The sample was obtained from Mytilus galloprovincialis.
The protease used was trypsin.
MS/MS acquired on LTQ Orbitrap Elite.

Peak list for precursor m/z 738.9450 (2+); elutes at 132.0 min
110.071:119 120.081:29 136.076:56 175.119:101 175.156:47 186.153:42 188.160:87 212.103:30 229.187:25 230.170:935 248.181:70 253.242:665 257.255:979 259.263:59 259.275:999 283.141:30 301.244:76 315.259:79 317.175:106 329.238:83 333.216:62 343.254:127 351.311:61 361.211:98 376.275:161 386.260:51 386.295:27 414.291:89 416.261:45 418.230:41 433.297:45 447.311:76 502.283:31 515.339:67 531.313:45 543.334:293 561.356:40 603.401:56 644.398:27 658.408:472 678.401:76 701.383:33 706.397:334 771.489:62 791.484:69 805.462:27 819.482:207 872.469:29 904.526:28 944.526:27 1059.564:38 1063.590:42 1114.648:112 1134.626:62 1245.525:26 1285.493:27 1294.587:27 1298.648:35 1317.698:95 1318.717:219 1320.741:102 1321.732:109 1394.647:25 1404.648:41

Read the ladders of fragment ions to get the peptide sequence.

Precursor (2+) at m/z 738.9450: neutral mass 1475.875 Da.

y ladder, read from the C-terminal end, beginning with water plus a proton (19.018):
y1 376.275: +357.257 = K(+229.16)
y2 447.311: +71.036 = A
y3 561.356: +114.045 = N
y4 658.408: +97.052 = P
y5 771.489: +113.081 = L/I
y7 1063.590: +292.101 = a mass that would fit E + Y
y8 1134.626: +71.036 = A
What is left from the last y ion to MH+: 342.26 = L/I with the terminal +229.16

b ions: N-terminus first, starting mass one proton (1.007):
b1 343.254: +342.247 = L/I with the terminal +229.16
b2 414.291: +71.037 = A
b3 543.334: +129.043 = E
b4 706.397: +163.063 = Y
b5 819.482: +113.085 = L/I

The peptide assignment is (tmt)-LAEYLPNAK(tmt), for which the calculated mass is 1475.875 Da. The ladders do not distinguish L from I.

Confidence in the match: secure
What each peak is: 136.076 (imm. Y); 230.170 (intact tag); 283.141 (int. PNA); 315.259 (a1); 343.254 (b1); 376.275 (y1); 386.295 (a2); 414.291 (b2); 447.311 (y2); 515.339 (a3); 543.334 (b3); 561.356 (y3); 658.408 (y4); 678.401 (a4); 706.397 (b4); 771.489 (y5); 791.484 (a5); 819.482 (b5); 1063.590 (y7); 1134.626 (y8)